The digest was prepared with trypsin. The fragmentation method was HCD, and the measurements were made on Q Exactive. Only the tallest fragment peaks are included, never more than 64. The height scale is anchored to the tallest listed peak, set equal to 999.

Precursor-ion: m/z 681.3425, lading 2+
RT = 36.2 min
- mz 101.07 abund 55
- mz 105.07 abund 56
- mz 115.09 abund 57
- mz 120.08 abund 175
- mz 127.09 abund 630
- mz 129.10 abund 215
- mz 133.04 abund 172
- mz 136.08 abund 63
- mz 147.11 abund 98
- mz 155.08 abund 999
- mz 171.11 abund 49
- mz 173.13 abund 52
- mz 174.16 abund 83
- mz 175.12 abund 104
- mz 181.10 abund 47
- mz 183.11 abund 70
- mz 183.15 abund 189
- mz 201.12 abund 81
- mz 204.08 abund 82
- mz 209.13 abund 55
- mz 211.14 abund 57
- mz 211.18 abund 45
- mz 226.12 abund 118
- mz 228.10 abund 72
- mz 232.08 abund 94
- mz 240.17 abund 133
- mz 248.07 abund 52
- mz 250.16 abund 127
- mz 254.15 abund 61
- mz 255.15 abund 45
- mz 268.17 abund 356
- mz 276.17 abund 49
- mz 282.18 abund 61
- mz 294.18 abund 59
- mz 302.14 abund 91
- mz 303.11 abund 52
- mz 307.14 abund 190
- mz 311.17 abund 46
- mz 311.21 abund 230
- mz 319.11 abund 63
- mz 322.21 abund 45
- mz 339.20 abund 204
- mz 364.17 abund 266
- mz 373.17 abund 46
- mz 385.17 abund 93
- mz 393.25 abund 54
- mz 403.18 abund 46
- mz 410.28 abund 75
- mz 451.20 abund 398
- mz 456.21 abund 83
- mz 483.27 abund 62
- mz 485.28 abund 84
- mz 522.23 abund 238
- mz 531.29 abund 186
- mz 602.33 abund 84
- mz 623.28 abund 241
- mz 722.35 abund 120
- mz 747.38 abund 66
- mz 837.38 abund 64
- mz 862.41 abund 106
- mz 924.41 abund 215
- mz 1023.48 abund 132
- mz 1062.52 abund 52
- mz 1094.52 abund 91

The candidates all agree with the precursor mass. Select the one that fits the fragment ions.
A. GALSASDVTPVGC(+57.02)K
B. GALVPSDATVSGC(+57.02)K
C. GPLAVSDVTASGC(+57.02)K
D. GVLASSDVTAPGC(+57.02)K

C: GPLAVSDVTASGC(+57.02)K.

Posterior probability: 99%
Fragment ions:
- y(1), 147.11
- y(2), 307.14
- y(3), 364.17
- y(4), 451.20
- y(5), 522.23
- y(6), 623.28
- y(7), 722.35
- y(8), 837.38
- y(9), 924.41
- y(10), 1023.48
- y(11), 1094.52
- b(2), 155.08
- b(3), 268.17
- b(4), 339.20
- y(1)-H2O, 129.10
- b(3)-H2O, 250.16
- a(2), 127.09
- a(3), 240.17
- a(4), 311.21
- AV internal, 171.11
- VT-CO internal, 173.13
- VT-H2O internal, 183.11
- PL-CO internal, 183.15
- VT internal, 201.12
- PL internal, 211.14
- PLA internal, 282.18
- VSD internal, 302.14
- AVSD internal, 373.17
- SDVT internal, 403.18
- imm. C(cam), 133.04